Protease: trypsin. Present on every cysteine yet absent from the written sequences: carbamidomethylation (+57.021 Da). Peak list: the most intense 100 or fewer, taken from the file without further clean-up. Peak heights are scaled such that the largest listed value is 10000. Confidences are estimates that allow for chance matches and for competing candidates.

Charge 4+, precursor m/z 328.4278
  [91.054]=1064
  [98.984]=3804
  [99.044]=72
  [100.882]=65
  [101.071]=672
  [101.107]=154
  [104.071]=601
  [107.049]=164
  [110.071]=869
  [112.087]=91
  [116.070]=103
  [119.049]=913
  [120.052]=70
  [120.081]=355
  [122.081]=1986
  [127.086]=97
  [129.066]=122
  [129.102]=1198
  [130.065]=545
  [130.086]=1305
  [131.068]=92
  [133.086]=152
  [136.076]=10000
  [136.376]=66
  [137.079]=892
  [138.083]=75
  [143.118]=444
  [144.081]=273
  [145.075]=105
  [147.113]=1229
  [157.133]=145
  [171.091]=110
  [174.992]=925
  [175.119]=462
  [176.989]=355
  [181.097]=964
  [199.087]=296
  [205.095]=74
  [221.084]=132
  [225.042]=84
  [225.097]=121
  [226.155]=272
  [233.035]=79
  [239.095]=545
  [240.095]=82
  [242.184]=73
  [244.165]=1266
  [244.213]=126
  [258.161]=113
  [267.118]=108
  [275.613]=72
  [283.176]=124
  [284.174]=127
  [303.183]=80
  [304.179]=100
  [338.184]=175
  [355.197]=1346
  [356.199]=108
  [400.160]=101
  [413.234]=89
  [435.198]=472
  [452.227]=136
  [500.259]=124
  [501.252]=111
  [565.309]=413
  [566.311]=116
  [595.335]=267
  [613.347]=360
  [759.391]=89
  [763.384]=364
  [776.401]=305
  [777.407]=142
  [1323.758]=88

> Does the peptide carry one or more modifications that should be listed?
No, there is none to report.

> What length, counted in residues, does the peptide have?
It has 10 residues.

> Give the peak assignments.
m/z 147.113: y1 +K
m/z 244.165: y2 +P
m/z 413.234: b3 +KFH
m/z 500.259: b4 +S
m/z 613.347: b5 +L
m/z 776.401: b6 +Y
m/z 129.102: y1-H2O
m/z 130.086: y1-NH3
m/z 226.155: y2-H2O
m/z 355.197: y3-NH3
m/z 258.161: b2-H2O
m/z 595.335: b5-H2O
m/z 759.391: b6-NH3
m/z 101.107: a1
m/z 225.097: int HS
m/z 338.184: int HSL
m/z 101.071: immonium Q
m/z 110.071: immonium H
m/z 120.081: immonium F
m/z 136.076: immonium Y
m/z 137.079: immonium Y 13C
m/z 138.083: immonium Y 13C2
m/z 356.199: y3-NH3 13C
m/z 777.407: b6 13C

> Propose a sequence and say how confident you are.
KFHSLYYQPK
Confidence: confident, 99%

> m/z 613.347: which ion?
Peak m/z 613.347 -> b5: the first 5 residues (KFHSL), charge 1+.

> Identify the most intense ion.
m/z 136.076 is labelled immonium Y, which refers to the immonium ion of tyrosine.

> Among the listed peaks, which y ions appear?
y1 and y2.